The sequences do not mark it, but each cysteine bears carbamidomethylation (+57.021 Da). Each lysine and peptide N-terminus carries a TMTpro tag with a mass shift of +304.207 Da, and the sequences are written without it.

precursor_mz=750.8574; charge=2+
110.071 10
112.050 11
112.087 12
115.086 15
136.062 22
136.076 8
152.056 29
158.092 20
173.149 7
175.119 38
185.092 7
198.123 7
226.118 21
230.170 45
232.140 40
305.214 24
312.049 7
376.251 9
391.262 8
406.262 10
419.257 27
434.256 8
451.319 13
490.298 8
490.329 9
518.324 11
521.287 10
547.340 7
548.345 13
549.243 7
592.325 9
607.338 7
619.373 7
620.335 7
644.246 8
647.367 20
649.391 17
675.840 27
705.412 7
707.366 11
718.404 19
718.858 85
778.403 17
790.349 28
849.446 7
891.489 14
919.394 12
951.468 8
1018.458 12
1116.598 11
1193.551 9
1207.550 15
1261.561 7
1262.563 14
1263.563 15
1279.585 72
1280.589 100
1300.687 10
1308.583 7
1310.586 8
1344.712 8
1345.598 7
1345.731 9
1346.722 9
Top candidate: NVEAM(+15.99)SGMEGR, tentative, 60%; or NVEAMSGM(+15.99)EGR, speculative, 35%
The site of the modification is ambiguous.
Taxon: Homo sapiens
What each peak is, taking the likeliest candidate:
112.09,imm(R-NH3)
158.09,y1-NH3
175.12,y1
232.14,y2
305.21,intact tag
391.26,a1
419.26,b1
490.33,a2
518.32,b2
549.24,y5
619.37,a3
647.37,b3
718.40,b4
718.86,prec-CH4SO^2
790.35,y8-CH4SO
919.39,y9-CH4SO
1018.46,y10-CH4SO
1308.58,b10-H2O

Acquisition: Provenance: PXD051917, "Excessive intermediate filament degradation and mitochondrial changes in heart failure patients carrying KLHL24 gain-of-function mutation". Source species: Homo sapiens. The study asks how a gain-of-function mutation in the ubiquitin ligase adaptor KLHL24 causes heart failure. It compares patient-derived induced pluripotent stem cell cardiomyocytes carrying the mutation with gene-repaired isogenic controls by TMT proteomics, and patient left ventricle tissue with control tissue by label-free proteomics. The digesting enzyme was trypsin. Spectra were acquired by HCD fragmentation; the instrument was Orbitrap Exploris 480.